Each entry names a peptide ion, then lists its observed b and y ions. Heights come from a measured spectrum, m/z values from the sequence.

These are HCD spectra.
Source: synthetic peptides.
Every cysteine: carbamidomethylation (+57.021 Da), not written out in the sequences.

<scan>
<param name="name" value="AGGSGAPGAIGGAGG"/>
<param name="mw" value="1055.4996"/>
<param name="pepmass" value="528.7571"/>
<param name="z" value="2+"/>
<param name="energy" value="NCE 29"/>
<mzs>656.336 133.061 401.178 853.416 318.141 626.289 431.225 186.087 739.373 204.098 330.141 129.066 924.453 261.119 273.119 796.395 555.252 498.231 559.283 727.373 502.262 784.395 871.427</mzs>
<intensities>999 467 288 213 212 194 194 155 136 128 121 106 99 64 63 43 40 31 27 22 22 18 8</intensities>
<label>"y9" "y2" "b6" "b12" "y5" "b9" "y6" "b3" "b10" "y3" "b5" "b2" "b13" "y4" "b4" "b11" "b8" "b7" "y8" "y10" "y7" "y11" "y12"</label>
</scan>

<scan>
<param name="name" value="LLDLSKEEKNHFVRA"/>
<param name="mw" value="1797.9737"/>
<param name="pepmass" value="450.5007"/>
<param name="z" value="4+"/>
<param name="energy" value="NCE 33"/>
<mzs>672.855 524.943 629.339 629.352 562.637 492.293 729.397 486.600 448.905 743.395 786.910 315.180 565.291 227.175 1129.575 419.895 345.224 500.770 372.201 436.248</mzs>
<intensities>999 971 721 721 580 458 444 303 264 260 258 253 253 141 138 128 126 105 88 86</intensities>
<label>"y11(2+)" "y13(3+)" "y10(2+)" "y5" "y14(3+)" "y4" "y12(2+)" "y12(3+)" "y11(3+)" "y6" "y13(2+)" "y5(2+)" "y9(2+)" "b2" "y9" "y10(3+)" "y3" "y8(2+)" "y6(2+)" "y7(2+)"</label>
</scan>

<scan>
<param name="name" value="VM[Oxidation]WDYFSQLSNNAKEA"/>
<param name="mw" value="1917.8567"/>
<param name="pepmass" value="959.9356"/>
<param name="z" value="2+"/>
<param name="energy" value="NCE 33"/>
<mzs>247.111 733.348 1061.522 1208.591 347.193 1672.760 548.217 846.432 646.315 1371.654 532.273 1486.681 433.190 711.281 418.230 974.490</mzs>
<intensities>999 443 402 322 255 255 254 226 172 145 132 99 97 89 77 63</intensities>
<label>"b2" "y7" "y10" "y11" "y3" "y14" "b4" "y8" "y6" "y12" "y5" "y13" "b3" "b5" "y4" "y9"</label>
</scan>

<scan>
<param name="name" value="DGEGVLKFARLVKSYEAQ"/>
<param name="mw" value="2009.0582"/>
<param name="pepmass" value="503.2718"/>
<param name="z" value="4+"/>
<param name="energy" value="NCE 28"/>
<mzs>632.351 570.330 147.076 613.344 622.004 656.356 218.114 173.056 643.367 720.404 776.946 598.325 302.098 555.310 518.300 359.120 707.414 458.188 551.323 854.991 480.605</mzs>
<intensities>999 815 755 714 493 268 193 187 127 122 115 115 86 86 84 56 52 48 43 39 35</intensities>
<label>"y17(3+)" "y15(3+)" "y1" "y16(3+)" "b17(3+)" "y11(2+)" "y2" "b2" "b12(2+)" "y12(2+)" "y13(2+)" "b16(3+)" "b3" "b15(3+)" "y13(3+)" "b4" "b13(2+)" "b5" "y14(3+)" "y15(2+)" "y12(3+)"</label>
</scan>

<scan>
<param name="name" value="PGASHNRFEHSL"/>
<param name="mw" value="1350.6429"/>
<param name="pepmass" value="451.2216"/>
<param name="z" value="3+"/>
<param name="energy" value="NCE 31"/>
<mzs>110.071 627.802 498.736 219.134 132.102 155.081 996.465 567.265 610.781 902.448 356.193 599.292 450.210 226.119 451.728 520.257 563.773 434.215</mzs>
<intensities>999 996 707 433 414 293 291 247 201 195 168 167 162 147 139 117 111 84</intensities>
<label>"imm(H)" "y11(2+)" "b9(2+)" "y2" "y1" "b2" "b9" "b10(2+)" "b11(2+)" "y7" "y3" "y10(2+)" "b5" "b3" "y7(2+)" "y8(2+)" "y9(2+)" "b8(2+)"</label>
</scan>

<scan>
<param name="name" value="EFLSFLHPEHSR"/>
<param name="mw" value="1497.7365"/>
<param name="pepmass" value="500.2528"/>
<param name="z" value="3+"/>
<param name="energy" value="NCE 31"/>
<mzs>555.278 625.305 381.686 611.820 511.762 762.364 438.228 313.156 277.118 399.210 528.253 875.448 175.119 486.253 262.151 685.354 1022.517 390.202 624.303 200.109</mzs>
<intensities>999 872 368 360 263 155 131 84 74 65 37 31 30 28 22 22 5 4 3 2</intensities>
<label>"y9(2+)" "y5" "y6(2+)" "y10(2+)" "y8(2+)" "y6" "y7(2+)" "y5(2+)" "b2" "y3" "y4" "y7" "y1" "b8(2+)" "y2" "y11(2+)" "y8" "b3" "b5" "y3(2+)"</label>
</scan>